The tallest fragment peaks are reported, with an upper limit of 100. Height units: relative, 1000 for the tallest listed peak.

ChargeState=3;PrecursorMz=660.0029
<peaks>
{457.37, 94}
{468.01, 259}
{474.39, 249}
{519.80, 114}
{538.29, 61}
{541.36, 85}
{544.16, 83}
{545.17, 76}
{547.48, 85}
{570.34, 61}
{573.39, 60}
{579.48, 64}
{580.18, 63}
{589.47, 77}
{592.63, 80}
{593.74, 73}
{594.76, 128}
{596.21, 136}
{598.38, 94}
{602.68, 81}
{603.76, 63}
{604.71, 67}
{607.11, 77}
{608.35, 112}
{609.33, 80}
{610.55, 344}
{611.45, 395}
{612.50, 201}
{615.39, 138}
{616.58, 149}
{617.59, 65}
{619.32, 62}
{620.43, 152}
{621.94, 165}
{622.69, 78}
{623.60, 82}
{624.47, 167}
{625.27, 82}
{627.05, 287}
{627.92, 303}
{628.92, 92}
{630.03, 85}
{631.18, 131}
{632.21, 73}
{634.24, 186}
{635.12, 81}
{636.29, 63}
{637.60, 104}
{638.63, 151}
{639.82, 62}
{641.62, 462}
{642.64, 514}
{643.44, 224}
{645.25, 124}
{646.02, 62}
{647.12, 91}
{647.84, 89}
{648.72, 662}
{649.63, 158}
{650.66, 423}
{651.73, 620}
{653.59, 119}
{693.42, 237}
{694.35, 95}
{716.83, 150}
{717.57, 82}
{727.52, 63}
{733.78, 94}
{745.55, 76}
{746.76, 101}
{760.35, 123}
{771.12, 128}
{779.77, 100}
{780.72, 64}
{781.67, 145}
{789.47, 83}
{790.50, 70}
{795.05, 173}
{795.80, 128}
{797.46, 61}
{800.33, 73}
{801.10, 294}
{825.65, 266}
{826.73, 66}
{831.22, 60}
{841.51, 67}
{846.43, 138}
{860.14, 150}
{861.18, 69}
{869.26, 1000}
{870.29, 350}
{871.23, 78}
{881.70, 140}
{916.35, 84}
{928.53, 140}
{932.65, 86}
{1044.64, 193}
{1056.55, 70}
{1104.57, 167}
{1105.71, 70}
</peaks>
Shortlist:
1. LQSTGNKAEDLKGTDC(+57.02)IK: 0.99
PTMs: carbamidomethylation on C16 | Error: +1.6 ppm | Intensity explained: 16% | Backbone bonds with an ion: 6 of 17 | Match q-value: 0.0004 | From protein: Zinc finger RNA-binding protein (Zfr, Q562A2) | Neutral mass: 1976.987 Da | Order not fixed by the main ion series: L1-Q2, T4-A8, E9-D10, L11-K12, G13-I17
Fragment assignments: y16^2 (869.26) | b17^3 (611.45) | y15^2 (825.65) | y6 (693.42) | b10 (1044.64) | b16^2 or y16-H2O^2 (860.14) | y6 13C (694.35) | b8 (800.33) | y5-NH3 (619.32)

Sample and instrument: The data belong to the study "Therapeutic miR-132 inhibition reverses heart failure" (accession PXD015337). Species sampled: Rattus norvegicus. Experimental condition: material: neonatal rat cardiomyocytes, membrane protein fraction. The digestion used trypsin. The data come from Orbitrap Fusion Lumos. Low-resolution MS/MS; allow 0.5 m/z on fragment masses.